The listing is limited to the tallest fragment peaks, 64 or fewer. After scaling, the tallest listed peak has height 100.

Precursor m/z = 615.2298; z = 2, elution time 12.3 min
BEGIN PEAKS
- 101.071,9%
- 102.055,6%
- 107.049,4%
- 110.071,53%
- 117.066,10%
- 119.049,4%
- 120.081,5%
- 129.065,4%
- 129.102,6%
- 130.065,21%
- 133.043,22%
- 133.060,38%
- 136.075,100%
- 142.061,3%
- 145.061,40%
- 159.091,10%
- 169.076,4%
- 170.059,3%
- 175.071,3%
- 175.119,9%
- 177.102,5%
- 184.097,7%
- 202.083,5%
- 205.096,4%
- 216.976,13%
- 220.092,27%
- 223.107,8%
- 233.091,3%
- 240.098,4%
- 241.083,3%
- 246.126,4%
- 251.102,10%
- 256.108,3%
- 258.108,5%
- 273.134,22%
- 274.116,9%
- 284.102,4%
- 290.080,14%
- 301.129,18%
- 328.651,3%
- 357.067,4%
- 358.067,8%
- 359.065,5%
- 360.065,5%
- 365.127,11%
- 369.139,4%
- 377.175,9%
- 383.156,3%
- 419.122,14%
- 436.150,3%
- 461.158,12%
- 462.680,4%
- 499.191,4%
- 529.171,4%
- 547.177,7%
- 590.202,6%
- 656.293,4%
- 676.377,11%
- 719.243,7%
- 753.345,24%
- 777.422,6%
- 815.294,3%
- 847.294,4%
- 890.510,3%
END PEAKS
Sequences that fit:
- NWC[+57.0215]EEQYSGG (prob. 99%)
Molecular formula: C51H68N14O20S | Monoisotopic mass: 1228.4455 Da | Intensity explained: 45% | Backbone bonds with an ion: 7 of 9 | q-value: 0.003 | Neutral mass: 1228.445 Da | Termini: one end was not made by the enzyme | Order not fixed by the main ion series: N1-W2
Assignments:
101.071: imm Q
102.055: imm E
133.043: imm C(cam)
133.060: y2+
136.075: imm Y
159.091: imm W
202.083: y3-H2O+
220.092: y3+
273.134: a2+
284.102: b2-NH3+
301.129: b2+
383.156: y4+
419.122: internal C[+57.0215]EE
461.158: b3+
547.177: internal C[+57.0215]EEQ
590.202: b4+
719.243: b5+
847.294: b6+

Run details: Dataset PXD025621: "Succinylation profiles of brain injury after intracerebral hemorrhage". Sample from Mus musculus. Experimental condition: strain: C57BL/6; material: brain tissue; treatment: sham (saline injection); time: 3 days after surgery; extract: succinyllysine-enriched peptides. Enzyme used for proteolysis: trypsin. The mass spectrometer used was Q Exactive HF, with HCD as the fragmentation method.